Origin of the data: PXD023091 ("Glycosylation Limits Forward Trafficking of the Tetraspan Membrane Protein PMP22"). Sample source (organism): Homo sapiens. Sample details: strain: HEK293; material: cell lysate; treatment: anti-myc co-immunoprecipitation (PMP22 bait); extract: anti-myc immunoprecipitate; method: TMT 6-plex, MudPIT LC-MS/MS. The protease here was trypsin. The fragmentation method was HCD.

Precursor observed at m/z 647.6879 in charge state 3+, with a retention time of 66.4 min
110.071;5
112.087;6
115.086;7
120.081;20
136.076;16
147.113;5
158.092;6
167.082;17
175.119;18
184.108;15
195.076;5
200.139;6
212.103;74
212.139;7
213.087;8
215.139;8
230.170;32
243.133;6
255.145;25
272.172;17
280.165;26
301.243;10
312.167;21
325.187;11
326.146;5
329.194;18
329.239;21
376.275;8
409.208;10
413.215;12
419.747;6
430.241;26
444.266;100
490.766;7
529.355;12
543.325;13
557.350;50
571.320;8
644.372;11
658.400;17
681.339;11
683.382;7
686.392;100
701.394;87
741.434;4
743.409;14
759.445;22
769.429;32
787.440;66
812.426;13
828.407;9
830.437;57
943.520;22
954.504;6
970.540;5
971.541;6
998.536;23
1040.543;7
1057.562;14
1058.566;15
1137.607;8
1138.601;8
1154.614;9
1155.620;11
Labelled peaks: 175.119: y1 +R, 272.172: y2 +P, 329.194: y3 +G, 430.241: y4 +T, 543.325: y5 +L, 644.372: y6 +T, 701.394: y7 +G, 830.437: y8 +E, 943.520: y9 +L, 1057.562: y10 +N, 1154.614: y11 +P, 329.239: b1 +[TMT6plex]-V, 444.266: b2 +D, 557.350: b3 +I, 686.392: b4 +E, 787.440: b5 +T, 998.536: b7 +PN, 158.092: y1-NH3, 255.145: y2-NH3, 312.167: y3-NH3, 413.215: y4-NH3, 683.382: y7-H2O, 812.426: y8-H2O, 1040.543: y10-NH3, 769.429: b5-H2O, 301.243: a1, 529.355: a3, 658.400: a4, 759.445: a5, 970.540: a7, 184.108: internal PN-CO, 212.103: internal PN, 215.139: internal TL, 243.133: internal IE, 325.187: internal PNL, 112.087: imm. R-NH3, 230.170: cleaved tag, 1058.566: y10 13C, 1155.620: y11 13C
Interpretation: [TMT6plex]-VDIETPNLEGTLTGPR (very strong, 99%)
Modified residues: a TMT 6/10/11-plex tag on the N-terminus
Monoisotopic mass: 1940.0418 Da
Mass error: +0.1 ppm
Share of listed intensity explained: 82%
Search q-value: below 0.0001
Protein: Neuroblast differentiation-associated protein AHNAK (AHNAK, Q09666)
Location: 541-556
Taxon: Homo sapiens
Neutral mass: 1940.042 Da
Order taken from the database: none